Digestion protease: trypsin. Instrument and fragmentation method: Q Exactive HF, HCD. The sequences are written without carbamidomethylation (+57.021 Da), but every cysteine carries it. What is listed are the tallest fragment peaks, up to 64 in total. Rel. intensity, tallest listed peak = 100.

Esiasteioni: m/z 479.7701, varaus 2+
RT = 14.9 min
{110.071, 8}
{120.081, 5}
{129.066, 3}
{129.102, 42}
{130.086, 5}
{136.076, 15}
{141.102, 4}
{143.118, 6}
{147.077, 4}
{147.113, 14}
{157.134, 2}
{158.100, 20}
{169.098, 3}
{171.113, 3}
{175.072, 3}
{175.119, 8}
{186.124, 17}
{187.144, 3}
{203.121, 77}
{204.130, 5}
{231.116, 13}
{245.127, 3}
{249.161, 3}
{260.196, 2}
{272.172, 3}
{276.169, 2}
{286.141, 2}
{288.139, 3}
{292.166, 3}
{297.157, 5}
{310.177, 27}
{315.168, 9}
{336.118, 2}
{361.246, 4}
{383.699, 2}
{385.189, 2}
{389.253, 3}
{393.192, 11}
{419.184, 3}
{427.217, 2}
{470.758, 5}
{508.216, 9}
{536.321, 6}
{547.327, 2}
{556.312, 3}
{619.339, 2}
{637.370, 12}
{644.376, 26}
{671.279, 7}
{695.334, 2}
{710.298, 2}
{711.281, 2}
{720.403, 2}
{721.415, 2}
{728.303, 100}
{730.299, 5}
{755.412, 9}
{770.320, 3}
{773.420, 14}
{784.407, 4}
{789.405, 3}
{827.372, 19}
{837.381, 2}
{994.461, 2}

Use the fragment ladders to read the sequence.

From precursor m/z 479.7701 and charge 2+, the neutral mass comes to 957.526 Da.

We read the y series from the C-terminus, starting from water plus a proton (19.018):
y1 147.113: +128.095 = K
y2 260.196: +113.083 = L/I
y3 361.246: +101.050 = T
y4 547.327: +186.081 = W
y5 644.376: +97.049 = P
y6 773.420: +129.044 = E
From the final y ion to the whole peptide (MH+): 185.11 = a gap, perhaps G + K

Reading the b ions from the N-terminus, with a proton (1.007) as the start:
b2 186.124: +185.117 = a gap, perhaps G + K
b3 315.168: +129.044 = E

Together the steps give [gap 185.117]EPWTLK, with each open stretch written as its mass. Leu and Ile weigh the same, so both are written L.

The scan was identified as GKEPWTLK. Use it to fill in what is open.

GK accounts for the 185.117 gap (calc. 185.116).
Calculated mass 957.528 Da; observed 957.526 Da.

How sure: firm, 99%
Assigned peaks:
y1 147.113
y2 260.196
y3 361.246
y4 547.327
y5 644.376
y6 773.420
b2 186.124
b3 315.168
y1-H2O 129.102
y1-NH3 130.086
y6-H2O 755.412
b2-NH3 169.098
b3-H2O 297.157
precursor-H2O++ 470.758
Probable second peptide in the scan: MVGYDMSR/2 at m/z 479.71, with y1 175.119, b2 231.116, b3 288.139, y3 393.192, y4 508.216, y5 671.279, y6 728.303, y7 827.372